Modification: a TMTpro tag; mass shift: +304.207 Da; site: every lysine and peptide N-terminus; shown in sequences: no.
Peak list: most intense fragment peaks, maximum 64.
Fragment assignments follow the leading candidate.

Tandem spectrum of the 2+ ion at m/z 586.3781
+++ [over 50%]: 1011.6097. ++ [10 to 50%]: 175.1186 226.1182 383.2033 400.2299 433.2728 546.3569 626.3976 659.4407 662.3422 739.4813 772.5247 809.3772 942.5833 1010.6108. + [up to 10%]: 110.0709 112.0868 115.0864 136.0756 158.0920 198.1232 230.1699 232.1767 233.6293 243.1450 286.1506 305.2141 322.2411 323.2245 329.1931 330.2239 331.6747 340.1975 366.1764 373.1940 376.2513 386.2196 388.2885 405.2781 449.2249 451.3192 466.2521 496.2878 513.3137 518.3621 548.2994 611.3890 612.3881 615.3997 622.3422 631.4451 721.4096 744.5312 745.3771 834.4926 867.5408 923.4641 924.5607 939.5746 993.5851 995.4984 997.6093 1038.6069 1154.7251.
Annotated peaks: 175.1186: y1+ +R; 400.2299: y3+ +PQ; 513.3137: y4+ +I; 626.3976: y5+ +I; 739.4813: y6+ +I; 433.2728: b1+ +Q; 546.3569: b2+ +I; 659.4407: b3+ +I; 772.5247: b4+ +I; 158.0920: y1-NH3+; 286.1506: y2-NH3+; 383.2033: y3-NH3+; 496.2878: y4-NH3+; 405.2781: a1+; 518.3621: a2+; 631.4451: a3+; 744.5312: a4+; 198.1232: int. PQ-CO; 226.1182: int. PQ; 112.0868: R-NH3 immonium; 305.2141: intact tag
Sequence: QIIIPQR
Estimated confidence: 98%
Also possible: none
Modifications: only the fixed ones
Calculated monoisotopic mass: 1170.7409 Da
Bonds covered: 5 of 6
Protein: Lon protease homolog 2, peroxisomal (Lonp2, Q9DBN5)
Taxon: Mus musculus
Neutral mass: 1170.742 Da

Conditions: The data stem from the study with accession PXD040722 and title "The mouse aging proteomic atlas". Biological source: Mus musculus. The sample: strain: C57BL/6J; genotype: wild type; mixed in run: ages 6, 15, 24 and 30 months. The digest was prepared with trypsin. The instrument used was Orbitrap Fusion Lumos.